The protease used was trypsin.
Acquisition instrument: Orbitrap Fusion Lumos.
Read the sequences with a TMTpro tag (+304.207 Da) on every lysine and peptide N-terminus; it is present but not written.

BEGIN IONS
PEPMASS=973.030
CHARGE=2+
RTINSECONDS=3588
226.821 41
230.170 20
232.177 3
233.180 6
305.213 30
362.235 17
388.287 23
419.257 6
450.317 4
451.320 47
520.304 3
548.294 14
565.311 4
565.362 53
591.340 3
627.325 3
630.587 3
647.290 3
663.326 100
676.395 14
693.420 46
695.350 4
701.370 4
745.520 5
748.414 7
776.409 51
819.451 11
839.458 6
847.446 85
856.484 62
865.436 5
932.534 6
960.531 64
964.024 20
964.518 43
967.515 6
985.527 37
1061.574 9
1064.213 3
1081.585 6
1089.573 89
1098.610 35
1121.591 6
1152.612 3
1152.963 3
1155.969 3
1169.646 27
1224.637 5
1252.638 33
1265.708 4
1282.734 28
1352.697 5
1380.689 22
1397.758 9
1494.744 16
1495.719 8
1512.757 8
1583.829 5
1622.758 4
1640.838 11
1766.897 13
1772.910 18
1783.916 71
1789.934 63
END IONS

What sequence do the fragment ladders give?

With m/z 973.030 and charge 2+, the precursor has a neutral mass of 1944.045 Da.

Beginning at water plus a proton (19.018), read the y ions from the C-terminus:
y1 451.320: +432.302 = K(+304.21)
y2 565.362: +114.042 = N
y3 693.420: +128.058 = Q
y4 856.484: +163.064 = Y
y5 985.527: +129.043 = E
y6 1098.610: +113.083 = L/I
y7 1169.646: +71.036 = A
y8 1282.734: +113.088 = L/I
y9 1397.758: +115.024 = D
y ion 1583.829: +186.071 = a gap that fits W, or A + D, or E + G (order open)
Delta mass, final y ion to intact peptide (MH+): 361.22 = G with the terminal +304.21

b ions: N-terminus first, starting mass one proton (1.007):
b1 362.235: +361.228 = G with the terminal +304.21
b2 419.257: +57.022 = G
b3 548.294: +129.037 = E
b4 663.326: +115.032 = D
b5 776.409: +113.083 = L/I
b6 847.446: +71.037 = A
b7 960.531: +113.085 = L/I
b8 1089.573: +129.042 = E
b9 1252.638: +163.065 = Y
b10 1380.689: +128.051 = Q
b11 1494.744: +114.055 = N
End of the b ladder to MH+ - H2O: 432.30 = K(+304.21)

matched_peptide = GGEDLALEYQNK; calculated_mass = 1944.045 Da. These steps cannot tell L from I.

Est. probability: 0.99
Peak annotations:
tag ion 305.213
b1 362.235
b2 419.257
y1 451.320
a3 520.304
b3 548.294
y2 565.362
b4 663.326
y3-17 676.395
y3 693.420
a5 748.414
b5 776.409
a6 819.451
y4-17 839.458
b6 847.446
y4 856.484
a7 932.534
b7 960.531
prec-18(2+) 964.024
prec-17(2+) 964.518
y5-18 967.515
y5 985.527
a8 1061.574
y6-17 1081.585
b8 1089.573
y6 1098.610
y7-17 1152.612
y7 1169.646
a9 1224.637
b9 1252.638
y8-17 1265.708
y8 1282.734
a10 1352.697
b10 1380.689
y9 1397.758
b11 1494.744
y11 1583.829